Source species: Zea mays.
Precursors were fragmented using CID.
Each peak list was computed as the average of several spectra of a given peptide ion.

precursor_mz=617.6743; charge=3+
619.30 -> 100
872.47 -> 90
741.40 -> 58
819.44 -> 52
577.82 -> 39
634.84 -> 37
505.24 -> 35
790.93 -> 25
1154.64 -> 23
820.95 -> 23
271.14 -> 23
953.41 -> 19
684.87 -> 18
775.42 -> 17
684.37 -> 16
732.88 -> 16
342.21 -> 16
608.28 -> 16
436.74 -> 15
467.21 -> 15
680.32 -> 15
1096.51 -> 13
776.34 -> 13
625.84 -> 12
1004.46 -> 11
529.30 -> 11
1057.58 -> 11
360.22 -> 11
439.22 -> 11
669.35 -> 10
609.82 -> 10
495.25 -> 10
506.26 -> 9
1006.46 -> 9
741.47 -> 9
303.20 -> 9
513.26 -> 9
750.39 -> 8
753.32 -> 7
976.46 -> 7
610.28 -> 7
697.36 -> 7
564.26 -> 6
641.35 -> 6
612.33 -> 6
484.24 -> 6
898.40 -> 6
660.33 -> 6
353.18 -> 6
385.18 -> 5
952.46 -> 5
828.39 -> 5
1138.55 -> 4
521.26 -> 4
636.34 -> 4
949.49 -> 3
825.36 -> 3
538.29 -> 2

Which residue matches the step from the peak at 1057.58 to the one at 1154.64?
The two peaks differ by 97.06; this matches proline (P), residue mass 97.05.

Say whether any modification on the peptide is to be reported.
Nope.

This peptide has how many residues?
21 residues.

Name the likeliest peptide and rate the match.
- GGVGVNVNPGKPGGTTVGVGK - 0.99

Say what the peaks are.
[(872.47, "y10+"), (741.40, "y16++"), (819.44, "y18++"), (577.82, "y13++"), (634.84, "y14++"), (790.93, "y17++"), (1154.64, "y13+"), (271.14, "b4+"), (684.87, "y15++ 13C"), (775.42, "y9+"), (684.37, "y15++"), (732.88, "y16-NH3++"), (342.21, "y4-H2O+"), (436.74, "y10++"), (467.21, "b6-NH3+"), (680.32, "b8-NH3+"), (625.84, "y14-H2O++"), (529.30, "y12++"), (1057.58, "y12+"), (360.22, "y4+"), (303.20, "y3+"), (513.26, "int(PGGTTV)"), (697.36, "b8+"), (484.24, "b6+")]